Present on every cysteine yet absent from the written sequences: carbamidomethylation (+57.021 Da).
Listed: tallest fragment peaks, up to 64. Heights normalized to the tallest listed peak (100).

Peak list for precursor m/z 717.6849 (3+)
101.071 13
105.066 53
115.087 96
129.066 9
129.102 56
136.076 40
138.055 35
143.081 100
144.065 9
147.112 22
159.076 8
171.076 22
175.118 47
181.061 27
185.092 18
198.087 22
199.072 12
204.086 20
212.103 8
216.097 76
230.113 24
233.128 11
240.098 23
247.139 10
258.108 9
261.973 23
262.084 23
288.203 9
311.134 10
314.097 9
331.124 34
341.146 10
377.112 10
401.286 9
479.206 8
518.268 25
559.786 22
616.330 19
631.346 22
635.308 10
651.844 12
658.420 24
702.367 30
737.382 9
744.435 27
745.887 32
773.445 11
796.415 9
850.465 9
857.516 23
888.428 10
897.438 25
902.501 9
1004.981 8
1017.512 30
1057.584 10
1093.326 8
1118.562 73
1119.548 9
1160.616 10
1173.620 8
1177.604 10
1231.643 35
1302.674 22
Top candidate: AASQDSTSTALTDEDKEILR (0.99)
Monoisotopic mass: 2150.0339 Da
Matched intensity: 57%
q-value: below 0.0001
Protein match: Cytidine deaminase (TRIADDRAFT_27098, B3RZD2)
Observed mass: 2150.033 Da
Residues the ladder does not order: D5-S6, K16-E17
Identified fragments:
175.118	y1
288.203	y2
401.286	y3
658.420	y5
773.445	y6
902.501	y7
1017.512	y8
1118.562	y9
559.786	y9²⁺
1231.643	y10
616.330	y10²⁺
1302.674	y11
651.844	y11²⁺
702.367	y12²⁺
745.887	y13²⁺
796.415	y14²⁺
897.438	y16²⁺
1004.981	y18²⁺
143.081	b2
230.113	b3
737.382	y13-NH3²⁺
888.428	y16-H2O²⁺
212.103	b3-H2O
341.146	b4-NH3
115.087	a2
159.076	int(AS)
198.087	int(SQ-H2O)
216.097	int(SQ)
331.124	int(SQD)
101.071	immonium Q

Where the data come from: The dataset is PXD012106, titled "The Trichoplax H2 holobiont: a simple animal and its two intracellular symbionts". The sample was sourced from Trichoplax sp. H2. The enzyme used for digestion was trypsin. Instrument and fragmentation method: Q Exactive, HCD.